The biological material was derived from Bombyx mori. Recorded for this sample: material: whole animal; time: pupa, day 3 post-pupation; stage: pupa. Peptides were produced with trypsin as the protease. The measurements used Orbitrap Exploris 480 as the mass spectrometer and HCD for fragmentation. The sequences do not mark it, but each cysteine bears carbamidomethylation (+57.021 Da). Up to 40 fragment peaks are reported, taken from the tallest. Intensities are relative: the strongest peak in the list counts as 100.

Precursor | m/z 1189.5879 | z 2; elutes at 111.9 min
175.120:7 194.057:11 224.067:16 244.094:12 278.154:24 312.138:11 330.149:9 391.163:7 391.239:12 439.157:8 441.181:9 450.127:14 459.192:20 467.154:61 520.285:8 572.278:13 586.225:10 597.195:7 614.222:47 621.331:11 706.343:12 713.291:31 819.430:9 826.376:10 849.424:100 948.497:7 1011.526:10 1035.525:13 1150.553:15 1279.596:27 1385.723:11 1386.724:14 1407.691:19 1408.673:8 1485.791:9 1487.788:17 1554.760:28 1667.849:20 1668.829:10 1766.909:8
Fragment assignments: y14 13C 1386.724, y14 1385.723, y10 1011.526, y1 175.120
Best match: LM(ox)DFELEVGAFVGGPPTQLGER (prob. 60%)
Precursor neutral mass: 2377.161 Da